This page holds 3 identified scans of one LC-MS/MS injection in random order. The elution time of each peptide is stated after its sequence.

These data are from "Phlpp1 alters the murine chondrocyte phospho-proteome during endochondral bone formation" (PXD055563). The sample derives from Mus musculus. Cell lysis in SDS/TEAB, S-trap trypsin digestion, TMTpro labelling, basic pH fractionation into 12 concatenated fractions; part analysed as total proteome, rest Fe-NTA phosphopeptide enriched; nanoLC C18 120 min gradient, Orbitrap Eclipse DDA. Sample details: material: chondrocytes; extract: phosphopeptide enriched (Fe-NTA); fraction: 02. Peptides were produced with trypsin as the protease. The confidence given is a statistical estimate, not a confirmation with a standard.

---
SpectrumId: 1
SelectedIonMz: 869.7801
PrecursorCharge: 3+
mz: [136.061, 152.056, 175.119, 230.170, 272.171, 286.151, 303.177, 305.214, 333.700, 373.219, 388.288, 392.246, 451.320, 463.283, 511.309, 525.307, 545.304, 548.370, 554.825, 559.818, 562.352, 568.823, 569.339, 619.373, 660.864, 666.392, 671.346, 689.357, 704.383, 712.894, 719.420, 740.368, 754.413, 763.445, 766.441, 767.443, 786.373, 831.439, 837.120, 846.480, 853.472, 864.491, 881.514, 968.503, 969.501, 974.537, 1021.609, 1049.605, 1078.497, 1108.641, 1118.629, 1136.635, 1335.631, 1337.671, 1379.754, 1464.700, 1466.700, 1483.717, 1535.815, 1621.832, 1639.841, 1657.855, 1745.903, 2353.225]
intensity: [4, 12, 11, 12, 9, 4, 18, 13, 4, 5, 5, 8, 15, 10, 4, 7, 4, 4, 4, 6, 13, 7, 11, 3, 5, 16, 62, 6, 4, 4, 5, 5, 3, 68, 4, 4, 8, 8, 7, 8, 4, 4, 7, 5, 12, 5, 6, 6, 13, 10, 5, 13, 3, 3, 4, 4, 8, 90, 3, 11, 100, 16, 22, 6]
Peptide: [+304.2071]-RFSVSPASPSSQQT[+79.9663]PPPVTPR (99%)
Ions assigned: 175.119 is y1 | 272.171 is y2 | 305.214 is intact tag | 333.700 is y6++ | 373.219 is y3 | 525.307 is b7++ | 559.818 is b8-H2O++ | 568.823 is b8++ | 569.339 is y5 | 660.864 is b10++ | 666.392 is y6 | 704.383 is b11++ | 763.445 is y7 | 837.120 is p-H3PO4+++ | 846.480 is y8-H3PO4 | 864.491 is b5-NH3 | 881.514 is b5 | 974.537 is y9-H3PO4 | 1021.609 is a7 | 1049.605 is b7 | 1108.641 is a8 | 1118.629 is b8-H2O | 1136.635 is b8 | 1535.815 is b12
tR = 66.5 min

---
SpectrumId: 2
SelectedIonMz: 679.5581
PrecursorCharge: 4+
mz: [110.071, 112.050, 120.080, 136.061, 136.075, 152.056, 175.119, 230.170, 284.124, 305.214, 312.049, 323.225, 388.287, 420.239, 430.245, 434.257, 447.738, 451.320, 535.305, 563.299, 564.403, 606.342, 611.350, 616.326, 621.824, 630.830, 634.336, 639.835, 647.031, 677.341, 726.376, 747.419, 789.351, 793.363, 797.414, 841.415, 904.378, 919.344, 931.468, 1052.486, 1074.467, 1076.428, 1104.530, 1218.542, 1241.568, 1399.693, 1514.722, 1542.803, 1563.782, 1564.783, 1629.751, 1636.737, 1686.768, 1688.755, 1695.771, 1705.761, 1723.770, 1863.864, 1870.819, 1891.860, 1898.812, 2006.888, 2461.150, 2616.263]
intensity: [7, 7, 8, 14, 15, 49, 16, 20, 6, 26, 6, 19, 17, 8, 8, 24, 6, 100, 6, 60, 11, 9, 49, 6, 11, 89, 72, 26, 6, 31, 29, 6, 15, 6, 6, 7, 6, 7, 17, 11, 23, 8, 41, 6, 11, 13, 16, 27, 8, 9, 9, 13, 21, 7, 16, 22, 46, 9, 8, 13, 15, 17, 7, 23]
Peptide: [+304.2071]-EEALS[+79.9663]DGDDFRDSPADC[+57.0215]K[+304.2071] (95%)
Ions assigned: 120.080 is imm F | 284.124 is internal PAD | 305.214 is intact tag | 434.257 is b1 | 447.738 is y5++ | 451.320 is y1 | 535.305 is a2 | 563.299 is b2 | 606.342 is a3 | 611.350 is y2 | 616.326 is b3-H2O | 634.336 is b3 | 726.376 is y3 | 747.419 is b4 | 797.414 is y4 | 931.468 is b6-H3PO4 | 1218.542 is b9-H3PO4 | 1399.693 is y9 | 1514.722 is y10 | 1629.751 is y11 | 1636.737 is b12-H3PO4 | 1686.768 is y12 | 1723.770 is b13-H3PO4 | 1870.819 is y14-H3PO4 | 1891.860 is b15-H3PO4 | 2006.888 is b16-H3PO4
tR = 68.4 min

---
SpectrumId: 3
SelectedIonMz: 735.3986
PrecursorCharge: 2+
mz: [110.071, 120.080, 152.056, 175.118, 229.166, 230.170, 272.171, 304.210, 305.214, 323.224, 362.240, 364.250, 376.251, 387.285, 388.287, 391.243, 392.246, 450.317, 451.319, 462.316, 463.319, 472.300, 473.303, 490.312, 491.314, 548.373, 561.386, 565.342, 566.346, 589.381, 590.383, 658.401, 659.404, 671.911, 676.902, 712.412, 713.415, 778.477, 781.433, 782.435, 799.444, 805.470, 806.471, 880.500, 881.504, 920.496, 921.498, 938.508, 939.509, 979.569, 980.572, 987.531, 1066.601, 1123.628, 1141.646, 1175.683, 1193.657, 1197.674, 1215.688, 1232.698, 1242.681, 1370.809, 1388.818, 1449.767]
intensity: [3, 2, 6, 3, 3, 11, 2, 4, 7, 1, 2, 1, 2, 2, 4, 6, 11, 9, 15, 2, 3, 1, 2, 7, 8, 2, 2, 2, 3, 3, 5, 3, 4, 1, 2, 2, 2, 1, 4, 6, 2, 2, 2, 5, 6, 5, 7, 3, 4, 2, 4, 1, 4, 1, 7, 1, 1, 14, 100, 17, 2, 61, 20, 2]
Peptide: [+304.2071]-SVVS[+79.9663]FDK[+304.2071] (99%)
Ions assigned: 120.080 is imm F | 305.214 is intact tag | 364.250 is a1 | 392.246 is b1 | 451.319 is y1 | 463.319 is a2 | 473.303 is b2-H2O | 491.314 is b2 | 566.346 is y2 | 590.383 is b3 | 659.404 is b4-H3PO4 | 713.415 is y3 | 782.435 is y4-H3PO4 | 806.471 is b5-H3PO4 | 881.504 is y5-H3PO4 | 921.498 is b6-H3PO4 | 980.572 is y6-H3PO4
tR = 82.8 min